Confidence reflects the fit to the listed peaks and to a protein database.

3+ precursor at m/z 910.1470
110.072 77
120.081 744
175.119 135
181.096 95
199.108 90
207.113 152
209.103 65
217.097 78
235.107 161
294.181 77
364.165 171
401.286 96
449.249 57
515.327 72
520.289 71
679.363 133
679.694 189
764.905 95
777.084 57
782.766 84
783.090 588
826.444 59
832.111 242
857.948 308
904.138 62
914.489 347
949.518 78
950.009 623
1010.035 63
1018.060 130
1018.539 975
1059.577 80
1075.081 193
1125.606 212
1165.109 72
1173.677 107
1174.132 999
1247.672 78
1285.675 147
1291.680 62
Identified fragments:
175.119,y1+
401.286,y3+
515.327,y4+
1059.577,y9+
1285.675,y11+
764.905,y13++
857.948,y14++
914.489,y15++
950.009,y16++
1018.539,y17++
1075.081,y18++
1125.606,y19++
1174.132,y20++
783.090,y20+++
1247.672,y21++
832.111,y21+++
235.107,b2+
1010.035,y17-NH3++
217.097,b2-H2O+
364.165,b3-H2O+
207.113,a2+
904.138,precursor-H2O+++
181.096,internal-PT-H2O
199.108,internal-PT
209.103,internal-HA
449.249,internal-PTIH
520.289,internal-PTIHA
110.072,immonium H
120.081,immonium F
Candidate: FSFPTIHAIWSRPESTQVQ[Deamidated]NILR
Reliability: 0.50
Lower-ranked matches: FSFPTIHAIWSRPESTQ[Deamidated]VQNILR, probability 0.35; FSFPTIHAIWSRPESTQVQN[Deamidated]ILR, probability 0.10
These differ only in where the modification sits.
Protein match: Geranylgeranyl pyrophosphate synthase (GGPS1, O95749)
Taxon: Homo sapiens

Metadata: The sample was prepared from Homo sapiens. Digestion: trypsin. Ions fragmented via HCD.